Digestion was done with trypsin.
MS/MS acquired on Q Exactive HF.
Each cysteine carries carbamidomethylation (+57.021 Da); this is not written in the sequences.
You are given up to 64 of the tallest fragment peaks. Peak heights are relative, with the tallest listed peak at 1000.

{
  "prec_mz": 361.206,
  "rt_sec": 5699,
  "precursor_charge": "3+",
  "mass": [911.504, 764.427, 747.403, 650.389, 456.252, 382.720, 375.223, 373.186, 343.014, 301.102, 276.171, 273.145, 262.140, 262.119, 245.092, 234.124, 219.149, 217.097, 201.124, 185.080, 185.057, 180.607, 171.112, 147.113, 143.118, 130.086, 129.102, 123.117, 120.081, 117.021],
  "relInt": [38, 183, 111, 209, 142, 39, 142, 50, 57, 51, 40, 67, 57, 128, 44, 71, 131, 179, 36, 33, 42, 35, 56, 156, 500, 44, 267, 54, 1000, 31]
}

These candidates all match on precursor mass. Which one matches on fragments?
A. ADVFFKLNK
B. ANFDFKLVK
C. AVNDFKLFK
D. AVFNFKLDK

Option D, AVFNFKLDK. b and y ions that find a matching peak: 1 for A, 1 for B, 4 for C and 9 for D.

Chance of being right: 99%
Assigned peaks:
- immonium F, 120.081
- y1-H2O, 129.102
- y1-NH3, 130.086
- a2, 143.118
- y1, 147.113
- b2, 171.112
- int(FN-CO), 234.124
- int(FN), 262.119
- y2, 262.140
- int(FK), 276.171
- y3, 375.223
- y6²⁺, 382.720
- y7²⁺, 456.252
- y5, 650.389
- y6-NH3, 747.403
- y6, 764.427
- y7, 911.504